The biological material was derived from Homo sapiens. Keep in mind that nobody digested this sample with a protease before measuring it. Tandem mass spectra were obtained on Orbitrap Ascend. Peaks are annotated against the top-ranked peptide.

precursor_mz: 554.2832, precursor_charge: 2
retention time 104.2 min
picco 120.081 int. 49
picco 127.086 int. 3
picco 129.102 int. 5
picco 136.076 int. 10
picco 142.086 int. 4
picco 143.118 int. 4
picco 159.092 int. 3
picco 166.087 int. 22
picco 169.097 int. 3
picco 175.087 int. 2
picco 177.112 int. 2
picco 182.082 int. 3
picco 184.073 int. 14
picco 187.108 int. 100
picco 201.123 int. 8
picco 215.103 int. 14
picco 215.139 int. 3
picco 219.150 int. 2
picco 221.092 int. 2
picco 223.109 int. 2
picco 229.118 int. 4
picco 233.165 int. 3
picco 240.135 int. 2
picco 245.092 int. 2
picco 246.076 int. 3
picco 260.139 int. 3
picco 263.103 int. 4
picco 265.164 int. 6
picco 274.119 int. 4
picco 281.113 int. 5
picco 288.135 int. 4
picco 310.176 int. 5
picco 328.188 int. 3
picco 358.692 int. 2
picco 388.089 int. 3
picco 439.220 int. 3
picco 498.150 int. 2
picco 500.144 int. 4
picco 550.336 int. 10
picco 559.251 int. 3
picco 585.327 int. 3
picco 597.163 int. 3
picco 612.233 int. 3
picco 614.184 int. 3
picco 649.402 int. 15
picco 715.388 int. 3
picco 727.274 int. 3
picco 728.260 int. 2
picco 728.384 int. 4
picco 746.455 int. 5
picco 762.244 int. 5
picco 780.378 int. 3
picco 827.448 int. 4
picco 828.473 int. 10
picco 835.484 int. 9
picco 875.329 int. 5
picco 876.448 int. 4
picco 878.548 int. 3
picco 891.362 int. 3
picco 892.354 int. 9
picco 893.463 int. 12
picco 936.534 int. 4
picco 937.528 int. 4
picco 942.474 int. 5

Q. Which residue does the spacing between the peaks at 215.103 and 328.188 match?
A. The separation is 113.085, consistent with leucine or isoleucine (L/I) at residue mass 113.084.

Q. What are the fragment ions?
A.
166.087	y1
281.113	y2
780.378	y6
893.463	y7
215.103	b2
328.188	b3
585.327	b5
827.448	b7
942.474	b8
263.103	y2-18
310.176	b3-18
187.108	a2
120.081	Imm-F

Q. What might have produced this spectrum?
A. DVIKEIEDF (0.99)